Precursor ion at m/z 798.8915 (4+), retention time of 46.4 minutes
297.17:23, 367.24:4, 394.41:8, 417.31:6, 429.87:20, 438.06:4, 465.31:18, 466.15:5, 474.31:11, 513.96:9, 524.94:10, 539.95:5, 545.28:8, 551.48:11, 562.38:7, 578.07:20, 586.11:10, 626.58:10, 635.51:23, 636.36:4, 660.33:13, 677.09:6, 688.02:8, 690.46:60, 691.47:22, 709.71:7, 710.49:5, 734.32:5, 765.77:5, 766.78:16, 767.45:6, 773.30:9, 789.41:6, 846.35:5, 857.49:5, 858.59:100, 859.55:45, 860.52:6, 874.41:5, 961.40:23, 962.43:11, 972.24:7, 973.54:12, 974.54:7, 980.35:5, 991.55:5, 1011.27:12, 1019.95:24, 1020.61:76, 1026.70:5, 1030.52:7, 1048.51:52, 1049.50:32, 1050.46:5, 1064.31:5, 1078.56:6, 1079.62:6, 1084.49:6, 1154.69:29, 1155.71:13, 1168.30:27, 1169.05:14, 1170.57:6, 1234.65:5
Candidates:
  [+304.2071]-GSLQPAPAQPPGDPAAQASVSN[+0.9840]GEDAGGGAGR (0.90)
PTMs: a TMTpro tag on the N-terminus and deamidation on N22
Theoretical neutral mass: 3191.5404 Da
Mass error: -1.1 ppm
Intensity explained: 61%
Bonds covered: 15 of 31
Species: Homo sapiens
Measured neutral mass: 3191.537 Da
Peaks accounted for: b5(2+) 394.41 | y5 417.31 | b6(2+) 429.87 | y6 474.31 | b8(2+) 513.96 | y12(2+) 524.94 | y7 545.28 | b3 562.38 | b9(2+) 578.07 | b10(2+) 626.58 | y8 660.33 | b4 690.46 | b4 isotope 691.47 | y9 789.41 | y10 846.35 | b6 858.59 | b6 isotope 859.55 | y11 961.40 | y11 isotope 962.43 | y23(2+) 1019.95 | b8 1026.70 | y12-H2O 1030.52 | y12 1048.51 | y12 isotope 1049.50 | b9 1154.69 | b9 isotope 1155.71 | y26(2+) 1168.30

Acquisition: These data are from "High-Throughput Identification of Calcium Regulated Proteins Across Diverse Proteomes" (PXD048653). This one is from Homo sapiens. Recorded for this sample: strain: HEK293T; material: cell lysate, soluble fraction after heating; treatment: thermal gradient 42-62 °C (PISA); fraction: 3. Protein cleavage by trypsin. The instrument in this experiment was Orbitrap Eclipse; ions were fragmented by CID. Fragments were measured at unit resolution, so match them within 0.5 m/z.